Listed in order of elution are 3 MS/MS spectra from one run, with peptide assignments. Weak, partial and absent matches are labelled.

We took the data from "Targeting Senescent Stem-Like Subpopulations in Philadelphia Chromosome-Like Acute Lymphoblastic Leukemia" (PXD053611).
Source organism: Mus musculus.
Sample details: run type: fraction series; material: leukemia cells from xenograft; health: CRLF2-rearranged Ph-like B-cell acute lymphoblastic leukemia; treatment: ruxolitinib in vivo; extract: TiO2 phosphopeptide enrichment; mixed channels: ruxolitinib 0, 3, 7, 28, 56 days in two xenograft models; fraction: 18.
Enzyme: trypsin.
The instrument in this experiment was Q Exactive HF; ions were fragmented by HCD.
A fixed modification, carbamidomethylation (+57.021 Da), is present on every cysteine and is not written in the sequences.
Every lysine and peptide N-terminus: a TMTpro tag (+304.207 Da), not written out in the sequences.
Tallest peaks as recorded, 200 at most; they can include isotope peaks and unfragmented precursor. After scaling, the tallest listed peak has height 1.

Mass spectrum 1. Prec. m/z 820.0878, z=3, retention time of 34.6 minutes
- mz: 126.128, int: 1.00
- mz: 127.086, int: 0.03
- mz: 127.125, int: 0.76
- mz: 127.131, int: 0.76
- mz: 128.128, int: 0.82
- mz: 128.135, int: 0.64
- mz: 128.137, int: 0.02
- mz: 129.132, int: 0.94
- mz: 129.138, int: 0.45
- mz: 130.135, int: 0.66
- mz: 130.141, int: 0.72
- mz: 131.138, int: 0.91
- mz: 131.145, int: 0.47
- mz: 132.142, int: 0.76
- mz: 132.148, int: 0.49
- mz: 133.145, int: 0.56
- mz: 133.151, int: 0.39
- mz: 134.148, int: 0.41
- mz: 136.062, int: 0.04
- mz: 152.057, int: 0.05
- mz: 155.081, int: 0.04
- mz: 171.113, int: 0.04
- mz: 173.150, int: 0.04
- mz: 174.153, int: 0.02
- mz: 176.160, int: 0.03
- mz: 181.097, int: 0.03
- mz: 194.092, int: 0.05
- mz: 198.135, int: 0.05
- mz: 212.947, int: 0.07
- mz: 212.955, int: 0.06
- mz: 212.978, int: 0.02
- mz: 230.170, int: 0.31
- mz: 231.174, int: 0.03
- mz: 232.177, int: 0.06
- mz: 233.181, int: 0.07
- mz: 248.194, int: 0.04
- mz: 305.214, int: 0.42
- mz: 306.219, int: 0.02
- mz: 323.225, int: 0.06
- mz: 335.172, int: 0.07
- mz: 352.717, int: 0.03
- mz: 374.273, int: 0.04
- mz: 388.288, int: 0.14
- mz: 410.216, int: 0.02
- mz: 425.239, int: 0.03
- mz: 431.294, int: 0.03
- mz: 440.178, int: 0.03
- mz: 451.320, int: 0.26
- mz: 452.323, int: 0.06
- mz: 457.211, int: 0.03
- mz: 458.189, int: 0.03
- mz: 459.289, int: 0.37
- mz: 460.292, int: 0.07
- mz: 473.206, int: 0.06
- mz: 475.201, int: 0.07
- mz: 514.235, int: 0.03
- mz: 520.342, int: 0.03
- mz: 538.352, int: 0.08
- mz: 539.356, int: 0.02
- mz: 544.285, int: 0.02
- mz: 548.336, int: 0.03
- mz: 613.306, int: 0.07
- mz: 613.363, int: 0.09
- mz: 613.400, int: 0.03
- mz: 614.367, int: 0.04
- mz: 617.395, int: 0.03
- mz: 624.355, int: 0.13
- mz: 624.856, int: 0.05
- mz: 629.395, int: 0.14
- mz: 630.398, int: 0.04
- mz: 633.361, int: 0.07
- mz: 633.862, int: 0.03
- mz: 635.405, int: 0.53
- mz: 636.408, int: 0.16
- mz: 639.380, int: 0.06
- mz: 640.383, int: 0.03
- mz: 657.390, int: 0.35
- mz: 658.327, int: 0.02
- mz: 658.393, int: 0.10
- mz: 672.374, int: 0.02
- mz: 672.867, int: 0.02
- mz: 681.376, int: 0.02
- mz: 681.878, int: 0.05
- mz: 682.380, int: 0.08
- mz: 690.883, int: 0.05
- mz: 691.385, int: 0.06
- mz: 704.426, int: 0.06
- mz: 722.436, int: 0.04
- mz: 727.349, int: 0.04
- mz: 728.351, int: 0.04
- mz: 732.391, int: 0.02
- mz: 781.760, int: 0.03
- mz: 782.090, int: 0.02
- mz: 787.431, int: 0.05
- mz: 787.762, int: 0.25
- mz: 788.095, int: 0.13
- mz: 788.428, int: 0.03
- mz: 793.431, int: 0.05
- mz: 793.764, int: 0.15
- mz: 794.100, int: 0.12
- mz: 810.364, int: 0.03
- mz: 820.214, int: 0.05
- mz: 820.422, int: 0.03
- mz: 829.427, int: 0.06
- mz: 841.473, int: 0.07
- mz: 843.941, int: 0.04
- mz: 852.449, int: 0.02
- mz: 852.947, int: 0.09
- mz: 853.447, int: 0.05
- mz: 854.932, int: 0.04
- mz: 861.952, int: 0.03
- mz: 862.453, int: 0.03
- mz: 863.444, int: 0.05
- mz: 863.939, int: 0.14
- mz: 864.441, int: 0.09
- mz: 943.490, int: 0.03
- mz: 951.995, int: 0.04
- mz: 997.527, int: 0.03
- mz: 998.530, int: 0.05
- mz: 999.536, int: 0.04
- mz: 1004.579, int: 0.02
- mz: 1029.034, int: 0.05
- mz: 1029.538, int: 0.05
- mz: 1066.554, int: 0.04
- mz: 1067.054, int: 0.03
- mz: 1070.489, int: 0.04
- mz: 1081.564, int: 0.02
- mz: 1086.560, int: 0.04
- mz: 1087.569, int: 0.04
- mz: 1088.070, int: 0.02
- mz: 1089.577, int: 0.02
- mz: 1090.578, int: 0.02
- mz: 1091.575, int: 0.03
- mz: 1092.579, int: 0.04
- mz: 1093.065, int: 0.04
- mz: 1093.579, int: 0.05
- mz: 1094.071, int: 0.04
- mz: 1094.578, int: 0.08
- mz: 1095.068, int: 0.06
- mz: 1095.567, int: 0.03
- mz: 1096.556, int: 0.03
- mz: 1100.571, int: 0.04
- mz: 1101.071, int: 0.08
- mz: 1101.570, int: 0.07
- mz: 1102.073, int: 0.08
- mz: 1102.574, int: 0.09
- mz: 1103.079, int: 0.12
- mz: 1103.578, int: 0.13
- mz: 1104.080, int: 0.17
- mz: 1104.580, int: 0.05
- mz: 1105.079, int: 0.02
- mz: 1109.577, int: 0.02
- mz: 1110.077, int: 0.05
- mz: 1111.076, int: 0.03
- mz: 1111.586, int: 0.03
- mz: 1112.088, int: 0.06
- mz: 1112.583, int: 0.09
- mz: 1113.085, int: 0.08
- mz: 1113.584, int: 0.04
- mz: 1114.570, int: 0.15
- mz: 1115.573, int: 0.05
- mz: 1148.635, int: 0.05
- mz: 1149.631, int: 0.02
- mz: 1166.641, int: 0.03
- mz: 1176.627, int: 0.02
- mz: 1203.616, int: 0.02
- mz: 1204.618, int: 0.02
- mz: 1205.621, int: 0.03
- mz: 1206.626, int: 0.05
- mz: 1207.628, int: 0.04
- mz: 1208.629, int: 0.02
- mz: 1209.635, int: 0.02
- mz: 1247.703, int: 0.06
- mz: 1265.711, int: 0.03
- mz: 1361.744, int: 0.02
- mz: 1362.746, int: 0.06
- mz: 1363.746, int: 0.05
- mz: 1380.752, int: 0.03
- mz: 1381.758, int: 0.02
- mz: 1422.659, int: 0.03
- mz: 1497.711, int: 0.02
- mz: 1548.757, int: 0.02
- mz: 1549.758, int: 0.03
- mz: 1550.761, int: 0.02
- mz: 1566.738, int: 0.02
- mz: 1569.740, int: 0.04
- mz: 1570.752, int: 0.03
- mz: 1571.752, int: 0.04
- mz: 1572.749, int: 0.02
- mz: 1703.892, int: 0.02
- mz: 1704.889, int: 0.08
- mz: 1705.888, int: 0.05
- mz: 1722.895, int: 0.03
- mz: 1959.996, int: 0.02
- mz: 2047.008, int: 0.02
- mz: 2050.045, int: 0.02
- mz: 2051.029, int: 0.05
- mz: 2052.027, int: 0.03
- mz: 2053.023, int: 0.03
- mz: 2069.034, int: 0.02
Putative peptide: PGPTPSGT[+79.9663]NVGSSGRSPSK
P(correct): 45%
Not ruled out: PGPTPSGTNVGSSGRS[+79.9663]PSK 15%; PGPTPS[+79.9663]GTNVGSSGRSPSK 10%; PGPTPSGTNVGSS[+79.9663]GRSPSK 10%; something unlisted 20%
Localization is not certain.
Source protein: Protein transport protein Sec61 subunit beta (Sec61b, Q9CQS8)
Species: Mus musculus
Observed mass: 2457.242 Da
Interpreted peaks under the best match: reporter 126.128; reporter 127.125; reporter 127.131; reporter 128.128; reporter 128.135; reporter 128.137; reporter 129.132; reporter 129.138; reporter 130.135; reporter 130.141; reporter 131.138; reporter 131.145; reporter 132.142; reporter 132.148; reporter 133.145; reporter 133.151; reporter 134.148; tag ion 305.214; tag ion isotope 306.219; y4-H2O(2+) 352.717; a1 374.273; a2 431.294; y1 451.320; y1 isotope 452.323; b2 459.289; b2 isotope 460.292; y2-H2O 520.342; y2 538.352; y2 isotope 539.356; y3-H2O 617.395; y10-H2O(2+) 624.355; y10-H2O(2+) isotope 624.856; a4 629.395; a4 isotope 630.398; y10(2+) 633.361; y10(2+) isotope 633.862; y3 635.405; y3 isotope 636.408; b4-H2O 639.380; b4-H2O isotope 640.383; b4 657.390; b4 isotope 658.393; y11-H2O(2+) 681.376; y4-H2O 704.426; y4 722.436; precursor-H3PO4(3+) 787.431; b6 841.473; y15-H3PO4(2+) 852.449; b16-H3PO4(2+) 863.444; y7-H2O 1004.579; y9-H2O 1148.635; y9-H2O isotope 1149.631; y9 1166.641; y10-H2O 1247.703; y10 1265.711; y11-H2O 1361.744; y15-H3PO4 1703.892

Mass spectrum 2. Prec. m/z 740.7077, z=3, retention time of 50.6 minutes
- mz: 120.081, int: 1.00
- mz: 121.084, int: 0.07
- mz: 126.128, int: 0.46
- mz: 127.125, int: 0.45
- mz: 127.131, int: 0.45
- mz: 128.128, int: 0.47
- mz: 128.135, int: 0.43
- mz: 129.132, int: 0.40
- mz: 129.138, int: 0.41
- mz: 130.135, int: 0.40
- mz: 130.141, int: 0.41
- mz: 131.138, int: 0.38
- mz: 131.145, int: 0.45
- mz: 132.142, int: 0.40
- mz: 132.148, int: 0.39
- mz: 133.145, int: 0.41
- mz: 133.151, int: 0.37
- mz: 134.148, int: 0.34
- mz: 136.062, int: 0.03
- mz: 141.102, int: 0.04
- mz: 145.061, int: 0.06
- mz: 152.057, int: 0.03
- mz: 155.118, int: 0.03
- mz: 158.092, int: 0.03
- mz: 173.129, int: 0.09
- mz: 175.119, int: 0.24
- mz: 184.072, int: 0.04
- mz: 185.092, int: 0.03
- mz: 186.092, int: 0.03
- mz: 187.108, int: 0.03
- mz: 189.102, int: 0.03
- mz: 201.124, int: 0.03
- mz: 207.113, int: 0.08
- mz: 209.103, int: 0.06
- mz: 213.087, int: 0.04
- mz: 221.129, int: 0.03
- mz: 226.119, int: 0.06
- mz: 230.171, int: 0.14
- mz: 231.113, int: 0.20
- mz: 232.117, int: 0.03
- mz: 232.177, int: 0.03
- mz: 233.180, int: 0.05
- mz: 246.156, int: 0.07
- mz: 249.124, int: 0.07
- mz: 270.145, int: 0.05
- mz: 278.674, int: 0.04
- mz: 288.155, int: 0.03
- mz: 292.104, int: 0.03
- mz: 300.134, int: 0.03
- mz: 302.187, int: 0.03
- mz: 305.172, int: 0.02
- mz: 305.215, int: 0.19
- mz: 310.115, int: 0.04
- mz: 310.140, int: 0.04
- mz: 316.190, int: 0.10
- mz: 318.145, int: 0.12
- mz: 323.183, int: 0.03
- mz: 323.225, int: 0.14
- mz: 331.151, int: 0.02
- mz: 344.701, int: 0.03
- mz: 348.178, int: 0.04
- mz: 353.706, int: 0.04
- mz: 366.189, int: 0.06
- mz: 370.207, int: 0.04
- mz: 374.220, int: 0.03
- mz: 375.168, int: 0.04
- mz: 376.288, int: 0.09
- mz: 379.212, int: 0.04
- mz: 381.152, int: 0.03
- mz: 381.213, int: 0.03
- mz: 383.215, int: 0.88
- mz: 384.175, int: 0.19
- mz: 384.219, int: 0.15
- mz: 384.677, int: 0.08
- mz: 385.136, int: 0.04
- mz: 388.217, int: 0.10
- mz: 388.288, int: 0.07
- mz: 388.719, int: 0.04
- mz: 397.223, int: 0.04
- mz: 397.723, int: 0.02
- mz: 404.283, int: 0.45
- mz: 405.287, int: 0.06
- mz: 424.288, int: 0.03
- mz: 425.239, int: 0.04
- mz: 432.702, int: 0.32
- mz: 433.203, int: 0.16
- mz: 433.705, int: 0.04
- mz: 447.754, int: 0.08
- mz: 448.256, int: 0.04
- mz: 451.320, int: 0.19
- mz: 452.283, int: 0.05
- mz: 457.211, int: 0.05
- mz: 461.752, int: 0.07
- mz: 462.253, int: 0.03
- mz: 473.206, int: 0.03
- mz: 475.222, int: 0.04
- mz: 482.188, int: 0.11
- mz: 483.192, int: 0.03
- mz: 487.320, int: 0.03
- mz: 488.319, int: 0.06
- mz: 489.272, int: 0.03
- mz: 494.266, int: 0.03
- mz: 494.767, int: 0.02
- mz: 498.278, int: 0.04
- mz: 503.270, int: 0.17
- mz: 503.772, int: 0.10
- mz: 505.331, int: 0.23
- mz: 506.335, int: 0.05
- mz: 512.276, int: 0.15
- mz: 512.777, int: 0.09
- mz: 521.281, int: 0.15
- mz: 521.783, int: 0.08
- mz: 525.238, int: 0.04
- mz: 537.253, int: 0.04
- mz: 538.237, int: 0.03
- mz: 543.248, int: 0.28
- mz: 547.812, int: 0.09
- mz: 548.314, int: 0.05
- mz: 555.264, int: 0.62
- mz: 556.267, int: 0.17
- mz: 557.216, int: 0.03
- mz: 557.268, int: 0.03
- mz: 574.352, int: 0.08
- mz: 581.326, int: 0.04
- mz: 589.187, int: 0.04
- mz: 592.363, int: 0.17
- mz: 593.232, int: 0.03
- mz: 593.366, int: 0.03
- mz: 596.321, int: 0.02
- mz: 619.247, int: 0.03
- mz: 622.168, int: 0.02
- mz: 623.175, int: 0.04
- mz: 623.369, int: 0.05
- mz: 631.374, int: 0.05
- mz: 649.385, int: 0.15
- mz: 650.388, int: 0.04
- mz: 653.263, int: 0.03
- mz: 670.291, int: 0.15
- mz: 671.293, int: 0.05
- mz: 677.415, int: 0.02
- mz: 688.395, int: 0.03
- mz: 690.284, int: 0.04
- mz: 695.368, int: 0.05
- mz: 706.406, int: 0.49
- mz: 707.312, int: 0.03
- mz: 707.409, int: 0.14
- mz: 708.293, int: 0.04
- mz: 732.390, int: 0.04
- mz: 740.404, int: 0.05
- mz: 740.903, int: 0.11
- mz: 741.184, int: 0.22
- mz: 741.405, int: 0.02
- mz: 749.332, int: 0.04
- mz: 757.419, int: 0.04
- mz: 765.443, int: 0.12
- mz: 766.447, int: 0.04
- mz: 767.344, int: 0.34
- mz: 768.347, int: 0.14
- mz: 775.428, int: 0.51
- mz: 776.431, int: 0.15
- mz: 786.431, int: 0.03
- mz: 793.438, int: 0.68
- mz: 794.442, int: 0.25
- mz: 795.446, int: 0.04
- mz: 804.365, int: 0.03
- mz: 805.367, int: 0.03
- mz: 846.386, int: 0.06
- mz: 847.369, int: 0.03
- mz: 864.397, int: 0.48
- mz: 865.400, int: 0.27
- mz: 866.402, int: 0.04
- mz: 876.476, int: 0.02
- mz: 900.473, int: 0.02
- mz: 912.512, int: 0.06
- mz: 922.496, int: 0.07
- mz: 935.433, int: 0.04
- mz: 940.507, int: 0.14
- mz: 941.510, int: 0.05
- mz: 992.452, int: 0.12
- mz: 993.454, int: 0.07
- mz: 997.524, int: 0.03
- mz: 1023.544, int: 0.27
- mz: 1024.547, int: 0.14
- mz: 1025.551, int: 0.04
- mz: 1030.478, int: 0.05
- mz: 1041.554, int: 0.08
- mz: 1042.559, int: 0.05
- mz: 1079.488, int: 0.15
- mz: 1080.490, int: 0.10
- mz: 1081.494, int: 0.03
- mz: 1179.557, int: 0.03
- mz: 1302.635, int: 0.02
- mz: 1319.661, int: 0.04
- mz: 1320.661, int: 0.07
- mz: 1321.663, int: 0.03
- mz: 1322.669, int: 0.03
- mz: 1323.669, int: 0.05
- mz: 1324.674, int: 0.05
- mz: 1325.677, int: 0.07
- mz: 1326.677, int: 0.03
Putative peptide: VTSGGSFTVSGAPPDGDHAR at M+1
P(correct): 99%
Not ruled out: none close
PTMs: only the fixed ones
Chemical formula: C88[13C]7H148N26[15N]2O33
Bonds covered: 18 of 19
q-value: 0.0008
Observed mass: 2219.101 Da (M+1 peak)
Order not shown by the fragments: G16-D17
Interpreted peaks: imm F 120.081; imm F isotope 121.084; reporter 126.128; reporter 127.125; reporter 127.131; reporter 128.128; reporter 128.135; reporter 129.132; reporter 129.138; reporter 130.135; reporter 130.141; reporter 131.138; reporter 131.145; reporter 132.142; reporter 132.148; reporter 133.145; reporter 133.151; reporter 134.148; int. SG 145.061; y1-NH3 158.092; int. TV-CO 173.129; y1 175.119; int. PD-CO 185.092; int. VS 187.108; int. TV 201.124; int. HA 209.103; int. PD 213.087; int. FT-CO 221.129; int. GAP 226.119; int. FT-H2O 231.113; int. FT-H2O isotope 232.117; y2 246.156; int. FT 249.124; int. TVS-H2O 270.145; int. TVS 288.155; tag ion 305.215; int. GDH 310.115; int. PPD 310.140; y3-NH3 366.189; y7-H2O(2+) 375.168; a1 376.288; int. GDHA 381.152; y3 383.215; y7(2+) 384.175; y3 isotope 384.219; y7(2+) isotope 384.677; int. PDGD 385.136; b1 404.283; b1 isotope 405.287; y8(2+) 432.702; y8(2+) isotope 433.203; y8(2+) 2nd isotope 433.705; int. PPDGD 482.188; int. PPDGD isotope 483.192; b2-H2O 487.320; b2 505.331; b2 isotope 506.335; y5-H2O 537.253; y5-NH3 538.237; y5 555.264; y5 isotope 556.267; y5 2nd isotope 557.268; b3-H2O 574.352; b3 592.363; int. PDGDHA 593.232; b3 isotope 593.366; int. PPDGDH 619.247; b4-H2O 631.374; b4 649.385; b4 isotope 650.388; y6-NH3 653.263; y6 670.291; y6 isotope 671.293; b5-H2O 688.395; b5 706.406; b5 isotope 707.409; y7-H2O 749.332; a6 765.443; a6 isotope 766.447; y7 767.344; y7 isotope 768.347; b6-H2O 775.428; b6-H2O isotope 776.431; b6 793.438; b6 isotope 794.442; b6 2nd isotope 795.446; y8-H2O 846.386; y8-NH3 847.369; y8 864.397; y8 isotope 865.400; y8 2nd isotope 866.402; a7 912.512; b7-H2O 922.496; y9 935.433; b7 940.507; b7 isotope 941.510; y10 992.452; y10 isotope 993.454; b8-H2O 1023.544; b8-H2O isotope 1024.547; b8-H2O 2nd isotope 1025.551; b8 1041.554; b8 isotope 1042.559; y11 1079.488; y11 isotope 1080.490; y11 2nd isotope 1081.494

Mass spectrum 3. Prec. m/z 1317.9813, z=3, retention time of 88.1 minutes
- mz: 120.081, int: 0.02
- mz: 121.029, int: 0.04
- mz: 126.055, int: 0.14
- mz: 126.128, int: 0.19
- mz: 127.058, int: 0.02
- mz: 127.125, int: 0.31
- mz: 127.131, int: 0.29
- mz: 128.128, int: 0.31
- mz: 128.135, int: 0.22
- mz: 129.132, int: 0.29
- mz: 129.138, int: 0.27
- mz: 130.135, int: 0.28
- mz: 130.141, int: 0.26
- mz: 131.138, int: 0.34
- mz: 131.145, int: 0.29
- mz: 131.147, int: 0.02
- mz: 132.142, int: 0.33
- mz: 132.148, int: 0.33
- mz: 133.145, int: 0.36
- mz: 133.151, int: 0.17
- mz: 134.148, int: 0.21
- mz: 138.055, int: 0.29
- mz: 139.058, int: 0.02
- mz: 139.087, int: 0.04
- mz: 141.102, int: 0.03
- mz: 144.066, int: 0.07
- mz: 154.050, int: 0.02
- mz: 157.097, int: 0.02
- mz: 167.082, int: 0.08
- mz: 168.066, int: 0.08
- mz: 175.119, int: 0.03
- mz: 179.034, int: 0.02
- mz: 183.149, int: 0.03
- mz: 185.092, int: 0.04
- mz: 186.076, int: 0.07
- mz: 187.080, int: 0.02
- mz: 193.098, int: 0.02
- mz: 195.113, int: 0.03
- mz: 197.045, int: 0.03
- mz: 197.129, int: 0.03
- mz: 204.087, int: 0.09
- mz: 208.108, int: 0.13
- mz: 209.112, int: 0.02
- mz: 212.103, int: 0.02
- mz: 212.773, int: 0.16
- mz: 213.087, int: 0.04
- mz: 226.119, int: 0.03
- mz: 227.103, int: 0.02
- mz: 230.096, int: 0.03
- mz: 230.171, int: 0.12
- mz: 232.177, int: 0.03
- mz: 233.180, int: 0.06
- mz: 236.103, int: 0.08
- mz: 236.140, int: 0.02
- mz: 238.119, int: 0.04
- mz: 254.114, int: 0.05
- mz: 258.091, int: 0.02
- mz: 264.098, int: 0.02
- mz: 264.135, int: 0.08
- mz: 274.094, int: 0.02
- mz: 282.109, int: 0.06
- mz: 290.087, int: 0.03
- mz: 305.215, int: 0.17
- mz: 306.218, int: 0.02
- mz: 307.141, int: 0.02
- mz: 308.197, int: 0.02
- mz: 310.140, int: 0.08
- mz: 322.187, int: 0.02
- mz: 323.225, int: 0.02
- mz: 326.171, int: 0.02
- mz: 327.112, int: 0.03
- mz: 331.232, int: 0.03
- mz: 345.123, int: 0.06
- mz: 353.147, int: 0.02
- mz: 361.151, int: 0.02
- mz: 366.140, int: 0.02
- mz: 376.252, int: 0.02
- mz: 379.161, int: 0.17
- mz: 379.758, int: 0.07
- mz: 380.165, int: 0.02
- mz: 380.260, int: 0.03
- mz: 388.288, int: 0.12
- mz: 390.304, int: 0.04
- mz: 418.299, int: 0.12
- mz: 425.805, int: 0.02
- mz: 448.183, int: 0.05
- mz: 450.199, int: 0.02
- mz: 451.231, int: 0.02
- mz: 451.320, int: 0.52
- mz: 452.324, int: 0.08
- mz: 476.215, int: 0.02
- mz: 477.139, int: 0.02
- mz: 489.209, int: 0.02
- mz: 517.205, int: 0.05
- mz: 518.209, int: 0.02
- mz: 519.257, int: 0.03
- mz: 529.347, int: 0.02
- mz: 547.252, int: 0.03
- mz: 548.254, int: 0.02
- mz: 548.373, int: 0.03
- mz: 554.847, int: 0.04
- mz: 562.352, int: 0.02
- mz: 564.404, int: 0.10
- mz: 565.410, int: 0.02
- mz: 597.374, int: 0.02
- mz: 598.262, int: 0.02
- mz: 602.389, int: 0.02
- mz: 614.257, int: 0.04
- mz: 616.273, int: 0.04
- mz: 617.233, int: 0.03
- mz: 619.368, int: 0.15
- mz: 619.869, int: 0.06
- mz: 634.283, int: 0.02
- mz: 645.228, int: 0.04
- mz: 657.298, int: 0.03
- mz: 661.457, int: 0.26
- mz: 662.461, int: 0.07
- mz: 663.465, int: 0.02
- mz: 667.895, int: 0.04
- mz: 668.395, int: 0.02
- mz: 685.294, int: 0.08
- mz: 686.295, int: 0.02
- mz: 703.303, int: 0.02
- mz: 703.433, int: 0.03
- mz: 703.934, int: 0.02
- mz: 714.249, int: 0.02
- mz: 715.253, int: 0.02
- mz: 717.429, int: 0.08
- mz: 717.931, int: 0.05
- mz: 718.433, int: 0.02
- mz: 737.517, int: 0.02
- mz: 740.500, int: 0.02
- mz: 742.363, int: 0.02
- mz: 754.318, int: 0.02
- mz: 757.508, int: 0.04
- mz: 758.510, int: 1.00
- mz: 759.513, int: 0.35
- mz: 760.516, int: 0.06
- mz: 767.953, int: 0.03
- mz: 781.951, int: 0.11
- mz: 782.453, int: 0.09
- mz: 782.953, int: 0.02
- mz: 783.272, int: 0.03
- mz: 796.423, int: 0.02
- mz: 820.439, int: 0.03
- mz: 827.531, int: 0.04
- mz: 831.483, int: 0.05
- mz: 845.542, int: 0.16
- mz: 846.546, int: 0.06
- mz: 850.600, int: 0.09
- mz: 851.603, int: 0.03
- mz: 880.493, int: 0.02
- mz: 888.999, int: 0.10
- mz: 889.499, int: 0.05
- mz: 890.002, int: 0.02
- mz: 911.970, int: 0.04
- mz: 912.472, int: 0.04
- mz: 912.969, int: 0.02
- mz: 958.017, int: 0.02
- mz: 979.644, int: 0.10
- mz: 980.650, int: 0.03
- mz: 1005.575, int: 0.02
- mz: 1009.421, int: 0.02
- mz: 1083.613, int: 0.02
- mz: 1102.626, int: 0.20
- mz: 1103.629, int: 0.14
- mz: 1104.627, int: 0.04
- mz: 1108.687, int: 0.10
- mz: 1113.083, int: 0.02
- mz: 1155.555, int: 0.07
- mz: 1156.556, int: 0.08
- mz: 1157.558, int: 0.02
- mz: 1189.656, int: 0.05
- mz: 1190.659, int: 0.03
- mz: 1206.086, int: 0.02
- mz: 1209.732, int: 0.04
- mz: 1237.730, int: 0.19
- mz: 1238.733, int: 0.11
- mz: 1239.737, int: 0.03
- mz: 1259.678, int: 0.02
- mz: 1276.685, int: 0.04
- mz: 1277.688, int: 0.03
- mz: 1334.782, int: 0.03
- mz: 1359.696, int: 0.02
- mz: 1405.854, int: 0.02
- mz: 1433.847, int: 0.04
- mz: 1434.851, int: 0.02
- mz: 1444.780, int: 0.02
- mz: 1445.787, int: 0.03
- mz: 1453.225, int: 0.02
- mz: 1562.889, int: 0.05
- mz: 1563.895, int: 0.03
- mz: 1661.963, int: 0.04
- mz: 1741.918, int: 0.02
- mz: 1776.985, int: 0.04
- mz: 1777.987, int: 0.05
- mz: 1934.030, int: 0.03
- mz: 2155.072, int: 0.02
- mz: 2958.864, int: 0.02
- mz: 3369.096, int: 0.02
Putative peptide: IKEEEPVEVDSS[+79.9663]PPDS[+79.9663]PASSPCSPPLK at M+1
P(correct): 80%
Not ruled out: IKEEEPVEVDS[+79.9663]SPPDS[+79.9663]PASSPCSPPLK at M+1 15%
Localization is not certain.
Observed mass: 3950.922 Da (M+1 peak)
Interpreted peaks under the best match: reporter 126.128; reporter 127.125; reporter 127.131; reporter 128.128; reporter 128.135; reporter 129.132; reporter 129.138; reporter 130.135; reporter 130.141; reporter 131.138; reporter 131.145; reporter 131.147; reporter 132.142; reporter 132.148; reporter 133.145; reporter 133.151; reporter 134.148; int. SP-CO 157.097; int. SP-H2O 167.082; int. SP 185.092; int. PP 195.113; int. PV 197.129; int. PD 213.087; int. EP 227.103; int. PC-CO 230.096; int. PC 258.091; tag ion 305.215; tag ion isotope 306.218; int. PPL 308.197; int. PPD 310.140; int. EPV 326.171; int. SPC-H2O 327.112; y3(2+) 331.232; int. SPC 345.123; y4(2+) 379.758; y4(2+) isotope 380.260; a1 390.304; b1 418.299; b2(2+) 425.805; y1 451.320; y1 isotope 452.324; int. S[+79.9663]PPD 477.139; b4(2+) 554.847; int. KE 562.352; y2 564.404; y2 isotope 565.410; b5(2+) 619.368; b5(2+) isotope 619.869; int. PPDS[+79.9663]PA 645.228; y3 661.457; y3 isotope 662.461; y3 2nd isotope 663.465; b6(2+) 667.895; b6(2+) isotope 668.395; b7(2+) 717.429; b7(2+) isotope 717.931; b7(2+) 2nd isotope 718.433; y4-H2O 740.500; y4 758.510; y4 isotope 759.513; y4 2nd isotope 760.516; b8(2+) 781.951; b8(2+) isotope 782.453; b8(2+) 2nd isotope 782.953; int. KEEE 820.439; y5-H2O 827.531; b9(2+) 831.483; y5 845.542; y5 isotope 846.546; b2 850.600; b2 isotope 851.603; b10(2+) 888.999; b10(2+) isotope 889.499; b10(2+) 2nd isotope 890.002; y15-H3PO4(2+) 911.970; y15-H3PO4(2+) isotope 912.472; y15-H3PO4(2+) 2nd isotope 912.969; b3 979.644; b3 isotope 980.650; y6 1005.575; y7 1102.626; y7 isotope 1103.629; y7 2nd isotope 1104.627; b4 1108.687; y8 1189.656; y8 isotope 1190.659; a5 1209.732; b5 1237.730; b5 isotope 1238.733; b5 2nd isotope 1239.737; y9 1276.685; y9 isotope 1277.688; b6 1334.782; a7 1405.854; b7 1433.847; b7 isotope 1434.851; y11 1444.780; y11 isotope 1445.787; b8 1562.889; b8 isotope 1563.895; b9 1661.963; b10 1776.985; b10 isotope 1777.987